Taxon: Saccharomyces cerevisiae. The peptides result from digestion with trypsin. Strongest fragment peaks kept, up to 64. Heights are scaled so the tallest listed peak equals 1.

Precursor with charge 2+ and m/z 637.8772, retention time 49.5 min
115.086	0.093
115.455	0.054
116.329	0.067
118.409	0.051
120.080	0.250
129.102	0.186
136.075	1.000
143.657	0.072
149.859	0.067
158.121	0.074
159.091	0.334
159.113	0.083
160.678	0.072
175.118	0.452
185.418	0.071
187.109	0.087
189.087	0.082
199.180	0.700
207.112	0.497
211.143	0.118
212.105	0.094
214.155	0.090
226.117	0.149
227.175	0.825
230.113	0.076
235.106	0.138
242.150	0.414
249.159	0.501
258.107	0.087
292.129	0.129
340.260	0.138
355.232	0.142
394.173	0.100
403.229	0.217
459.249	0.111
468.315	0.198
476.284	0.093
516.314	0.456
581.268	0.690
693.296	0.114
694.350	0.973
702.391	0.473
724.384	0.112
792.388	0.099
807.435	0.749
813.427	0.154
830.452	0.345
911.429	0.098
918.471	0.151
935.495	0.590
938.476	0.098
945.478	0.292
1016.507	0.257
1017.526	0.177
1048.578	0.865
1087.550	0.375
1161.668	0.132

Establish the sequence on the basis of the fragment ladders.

Precursor m/z = 637.8772, charge = 2+, neutral mass = 1273.740 Da.

Series: y; read from: C-terminus; start: water plus a proton (19.018):
y1 175.118: +156.100 = R
y 581.268: +406.150 = an unresolved gap
y 694.350: +113.082 = L/I
y 807.435: +113.085 = L/I
y 935.495: +128.060 = Q
y 1048.578: +113.083 = L/I
y 1161.668: +113.090 = L/I
From the end of the y ladder to the whole peptide (MH+): 113.08 = L/I

The b series is read from the N-terminus and starts from a proton (1.007):
b2 227.175: +226.168 = tentatively L/I + L/I
b3 340.260: +113.085 = L/I
b4 468.315: +128.055 = Q

Putting the steps together: LLLQLL(406.150 Da)R. This is not a full sequence. L stands for leucine or isoleucine, which have the same mass.

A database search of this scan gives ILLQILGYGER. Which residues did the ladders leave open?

406.150 Da is GYGE, whose residues add up to 406.149.
Whole peptide: calculated 1273.739 Da, measured 1273.740.

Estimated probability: 99%
Peak labels:
- Y immonium, 136.075
- y1, 175.118
- a2, 199.180
- internal LQ-CO, 214.155
- b2, 227.175
- internal LQ, 242.150
- b3, 340.260
- internal LLQ, 355.232
- y8-H2O²⁺, 459.249
- b4, 468.315
- y5, 581.268
- y6, 694.350
- y7, 807.435
- y8-NH3, 918.471
- y8, 935.495
- y9, 1048.578
- y10, 1161.668
Likely co-fragmented peptide: SFGAAGGYIAADQWIIDR (3+), giving b2 235.106, b3 292.129, y3 403.229, y4 516.314, y5 702.391, y6 830.452, y7 945.478, y9 1087.550